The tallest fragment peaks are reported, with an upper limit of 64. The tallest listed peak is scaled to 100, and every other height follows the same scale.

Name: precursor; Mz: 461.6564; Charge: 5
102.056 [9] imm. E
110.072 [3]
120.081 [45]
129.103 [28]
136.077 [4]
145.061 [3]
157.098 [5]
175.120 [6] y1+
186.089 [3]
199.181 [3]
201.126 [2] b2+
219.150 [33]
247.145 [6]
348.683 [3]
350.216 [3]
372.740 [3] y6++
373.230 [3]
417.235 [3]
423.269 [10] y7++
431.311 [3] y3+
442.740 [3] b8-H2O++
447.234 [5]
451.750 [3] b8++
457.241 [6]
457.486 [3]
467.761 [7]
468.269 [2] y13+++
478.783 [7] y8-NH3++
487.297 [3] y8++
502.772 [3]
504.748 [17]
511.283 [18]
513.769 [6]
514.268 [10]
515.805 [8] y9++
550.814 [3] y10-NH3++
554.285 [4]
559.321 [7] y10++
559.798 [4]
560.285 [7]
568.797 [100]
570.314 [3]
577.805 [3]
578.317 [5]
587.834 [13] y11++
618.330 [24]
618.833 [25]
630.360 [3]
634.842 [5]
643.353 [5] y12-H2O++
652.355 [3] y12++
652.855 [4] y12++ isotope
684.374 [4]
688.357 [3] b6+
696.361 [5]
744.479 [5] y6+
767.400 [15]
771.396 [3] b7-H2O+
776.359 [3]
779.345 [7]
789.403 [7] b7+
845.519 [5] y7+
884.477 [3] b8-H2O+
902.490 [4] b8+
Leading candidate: VTKEETTIVEGSGQTAEIKKR - confident, 99%
Modifications: none
Formula: C97H170N28O36
Matched intensity: 22%
Bonds covered: 13 of 20
Protein match: Chaperonin GroEL (groEL, A0A8S0XW11)
Protein positions: 323-343
Organism: Acididesulfobacillus acetoxydans

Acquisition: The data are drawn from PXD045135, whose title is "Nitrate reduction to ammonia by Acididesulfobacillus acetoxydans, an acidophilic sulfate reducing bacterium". Species of origin: Acididesulfobacillus acetoxydans. Sample conditions: strain: DSM 29876; material: cells; medium: anoxic basal medium with glycerol and yeast extract; time: mid-exponential phase; treatment: nitrate as electron acceptor (20 mM nitrate). Cleavage enzyme: trypsin. The instrument in this experiment was Orbitrap Exploris 480; ions were fragmented by HCD.